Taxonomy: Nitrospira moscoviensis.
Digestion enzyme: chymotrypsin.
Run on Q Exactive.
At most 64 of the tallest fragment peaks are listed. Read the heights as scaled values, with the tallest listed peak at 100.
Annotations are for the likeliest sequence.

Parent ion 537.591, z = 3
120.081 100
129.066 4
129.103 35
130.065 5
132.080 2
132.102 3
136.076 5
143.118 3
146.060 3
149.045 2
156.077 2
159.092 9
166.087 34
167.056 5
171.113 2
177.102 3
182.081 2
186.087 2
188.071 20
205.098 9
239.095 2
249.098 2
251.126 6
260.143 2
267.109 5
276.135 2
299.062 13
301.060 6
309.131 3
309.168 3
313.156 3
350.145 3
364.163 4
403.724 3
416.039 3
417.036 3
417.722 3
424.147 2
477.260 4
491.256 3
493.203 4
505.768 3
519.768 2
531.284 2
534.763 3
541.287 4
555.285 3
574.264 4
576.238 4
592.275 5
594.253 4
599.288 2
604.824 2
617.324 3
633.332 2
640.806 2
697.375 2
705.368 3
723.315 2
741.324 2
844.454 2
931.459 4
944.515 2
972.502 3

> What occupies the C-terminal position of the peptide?
Residue: phenylalanine (F).

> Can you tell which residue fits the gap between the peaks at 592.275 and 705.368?
gap=113.093; residue=leucine or isoleucine (L/I); residue mass=113.084

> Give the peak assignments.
{"120.08": "imm(F)", "166.09": "y1", "249.10": "int EH-H2O", "260.14": "b2", "267.11": "int EH", "313.16": "y2", "364.16": "int PEH", "493.20": "int PEHE", "534.76": "b10(2+)", "574.26": "b6-H2O", "592.28": "b6", "594.25": "int PEHET", "599.29": "b11(2+)", "640.81": "b12-H2O(2+)", "705.37": "b7", "741.32": "int PEHETF", "931.46": "b9"}

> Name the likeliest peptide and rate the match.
{"KMTGSSLPEHETFF": "99%"}

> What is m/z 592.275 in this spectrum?
m/z 592.275 represents b6, namely the first 6 residues (KMTGSS), charge 1+.

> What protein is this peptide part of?
Putative Nitrite oxidoreductase, beta subunit (NITMOv2_4027, A0A0K2GHK9), residues 166 to 179; it is shared, with other genes numbering 4.